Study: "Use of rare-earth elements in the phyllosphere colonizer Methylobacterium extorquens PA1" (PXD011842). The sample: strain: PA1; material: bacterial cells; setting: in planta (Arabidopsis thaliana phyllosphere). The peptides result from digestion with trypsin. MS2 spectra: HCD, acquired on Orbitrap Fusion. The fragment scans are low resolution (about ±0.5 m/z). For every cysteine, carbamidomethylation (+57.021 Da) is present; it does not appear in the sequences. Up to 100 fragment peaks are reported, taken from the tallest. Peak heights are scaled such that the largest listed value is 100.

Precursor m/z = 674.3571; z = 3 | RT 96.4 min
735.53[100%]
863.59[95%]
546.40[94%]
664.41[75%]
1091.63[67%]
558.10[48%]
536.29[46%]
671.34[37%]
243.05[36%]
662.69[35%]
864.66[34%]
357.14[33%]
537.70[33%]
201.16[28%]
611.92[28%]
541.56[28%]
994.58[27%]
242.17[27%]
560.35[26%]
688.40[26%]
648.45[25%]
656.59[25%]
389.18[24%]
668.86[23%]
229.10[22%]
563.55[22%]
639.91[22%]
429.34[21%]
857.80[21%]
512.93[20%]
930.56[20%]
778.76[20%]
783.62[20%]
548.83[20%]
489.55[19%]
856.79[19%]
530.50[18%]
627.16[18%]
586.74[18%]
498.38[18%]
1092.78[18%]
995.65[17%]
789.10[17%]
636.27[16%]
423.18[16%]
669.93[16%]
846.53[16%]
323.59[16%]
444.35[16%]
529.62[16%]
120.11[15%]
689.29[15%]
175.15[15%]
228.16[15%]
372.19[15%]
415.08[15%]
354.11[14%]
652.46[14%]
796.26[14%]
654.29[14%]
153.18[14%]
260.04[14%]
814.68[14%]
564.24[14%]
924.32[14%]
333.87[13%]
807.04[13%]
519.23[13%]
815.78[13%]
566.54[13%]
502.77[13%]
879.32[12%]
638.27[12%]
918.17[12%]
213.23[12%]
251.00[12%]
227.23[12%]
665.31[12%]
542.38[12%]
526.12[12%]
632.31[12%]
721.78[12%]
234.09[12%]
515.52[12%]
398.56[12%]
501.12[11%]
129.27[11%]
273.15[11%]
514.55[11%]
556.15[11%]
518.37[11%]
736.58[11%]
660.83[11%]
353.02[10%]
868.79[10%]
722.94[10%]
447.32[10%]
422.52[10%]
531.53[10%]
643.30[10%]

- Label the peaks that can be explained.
  175.15 is y1; 536.29 is y4; 664.41 is y5; 735.53 is y6; 863.59 is y7; 994.58 is y8; 1091.63 is y9; 546.40 is y9++; 242.17 is b2; 688.40 is b6; 930.56 is b8; 514.55 is b9++; 846.53 is y7-NH3; 671.34 is b6-NH3; 518.37 is b4 or y4-H2O; 120.11 is imm F; 665.31 is y5 isotope; 689.29 is b6 isotope; 736.58 is y6 isotope; 864.66 is y7 isotope; 995.65 is y8 isotope; 1092.78 is y9 isotope

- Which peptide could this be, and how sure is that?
  LQEFGLLEPMQAQFTLR (prob. 99%)

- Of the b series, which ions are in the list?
  b2, b6, b8 and b9.